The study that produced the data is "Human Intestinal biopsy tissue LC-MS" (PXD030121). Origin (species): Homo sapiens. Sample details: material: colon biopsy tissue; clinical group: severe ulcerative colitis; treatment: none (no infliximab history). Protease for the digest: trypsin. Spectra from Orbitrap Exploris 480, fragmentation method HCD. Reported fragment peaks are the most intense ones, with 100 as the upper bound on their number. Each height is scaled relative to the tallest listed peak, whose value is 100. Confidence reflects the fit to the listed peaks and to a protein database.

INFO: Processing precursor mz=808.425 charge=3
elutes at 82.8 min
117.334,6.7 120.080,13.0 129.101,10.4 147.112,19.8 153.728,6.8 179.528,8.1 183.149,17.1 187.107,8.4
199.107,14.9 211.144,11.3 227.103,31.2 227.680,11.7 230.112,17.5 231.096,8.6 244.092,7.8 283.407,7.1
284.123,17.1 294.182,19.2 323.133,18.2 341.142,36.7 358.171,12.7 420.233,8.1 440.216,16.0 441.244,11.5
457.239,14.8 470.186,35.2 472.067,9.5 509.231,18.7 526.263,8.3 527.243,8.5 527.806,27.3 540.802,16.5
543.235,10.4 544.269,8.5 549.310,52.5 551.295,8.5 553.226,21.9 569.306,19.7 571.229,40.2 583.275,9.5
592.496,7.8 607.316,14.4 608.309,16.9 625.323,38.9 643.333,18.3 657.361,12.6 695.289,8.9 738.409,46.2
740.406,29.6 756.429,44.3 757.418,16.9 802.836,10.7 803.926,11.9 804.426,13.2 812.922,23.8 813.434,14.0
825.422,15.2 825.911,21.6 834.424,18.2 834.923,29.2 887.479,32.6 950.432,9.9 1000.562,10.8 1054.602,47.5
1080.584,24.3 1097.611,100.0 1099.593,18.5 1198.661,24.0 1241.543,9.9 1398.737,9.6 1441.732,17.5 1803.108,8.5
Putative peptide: QTQVSVLPEGGETPLFK[Carbamyl]QFFK
Confidence: 90%
Theoretical neutral mass: 2422.2533 Da; Neutral mass: 2422.253 Da; Order taken from the database: Q1-T2, P8-E9, G10-E12
Fragment annotation:
120.080	F immonium
129.101	y1-H2O
147.112	y1
183.149	int(LP-CO)
187.107	int(VS)
199.107	int(TP)
211.144	int(LP)
227.103	int(PE)
230.112	b2
231.096	int(ET)
244.092	int(EGG)
284.123	int(PEG)
294.182	y2
341.142	b3-NH3
358.171	b3
440.216	b4-NH3
441.244	y3
457.239	b4
470.186	int(PEGGE)
526.263	b5-H2O
527.243	b5-NH3
540.802	y8-NH3 2+
544.269	b5
549.310	y8 2+
551.295	y4-H2O
569.306	y4
625.323	b6-H2O
643.333	b6
738.409	b7-H2O
740.406	y5
756.429	b7
825.422	y14-H2O 2+
825.911	y14-NH3 2+
834.424	y14 2+
834.923	y14 2+ isotope
887.479	y6
1000.562	y7
1080.584	y8-NH3
1097.611	y8
1198.661	y9
1441.732	y12